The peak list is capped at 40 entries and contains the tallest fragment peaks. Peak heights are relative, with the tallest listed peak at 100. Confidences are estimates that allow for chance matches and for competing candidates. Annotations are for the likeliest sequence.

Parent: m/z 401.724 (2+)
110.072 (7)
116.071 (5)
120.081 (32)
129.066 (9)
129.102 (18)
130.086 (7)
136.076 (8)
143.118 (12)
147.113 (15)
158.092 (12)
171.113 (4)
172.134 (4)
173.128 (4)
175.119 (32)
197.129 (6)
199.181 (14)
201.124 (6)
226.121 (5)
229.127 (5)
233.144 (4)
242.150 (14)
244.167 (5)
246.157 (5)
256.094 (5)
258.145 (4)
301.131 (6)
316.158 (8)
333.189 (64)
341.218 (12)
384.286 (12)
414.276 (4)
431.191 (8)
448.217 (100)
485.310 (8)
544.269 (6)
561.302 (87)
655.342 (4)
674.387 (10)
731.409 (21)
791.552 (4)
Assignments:
* 175.119 = y1 +R
* 246.157 = y2 +A
* 333.189 = y3 +S
* 448.217 = y4 +D
* 561.302 = y5 +I
* 674.387 = y6 +L
* 731.409 = y7 +G
* 129.066 = b2 +AG
* 242.150 = b3 +L
* 158.092 = y1-NH3
* 229.127 = y2-NH3
* 431.191 = y4-NH3
* 544.269 = y5-NH3
* 143.118 = internal GL-CO
* 171.113 = internal GL
Ranked matches: {"AGLIDSAR": "very strong"}
Calculated monoisotopic mass: 801.4345 Da
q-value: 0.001
Protein's organism: Drosophila melanogaster
Observed mass: 801.433 Da

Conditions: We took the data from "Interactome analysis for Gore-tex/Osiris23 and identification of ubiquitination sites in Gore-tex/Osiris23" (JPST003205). Material from Drosophila melanogaster was analysed. The sample: strain: Schneider 2 (S2) cells; material: cultured cells; medium: Sf-900II serum-free medium. Proteins were digested with trypsin.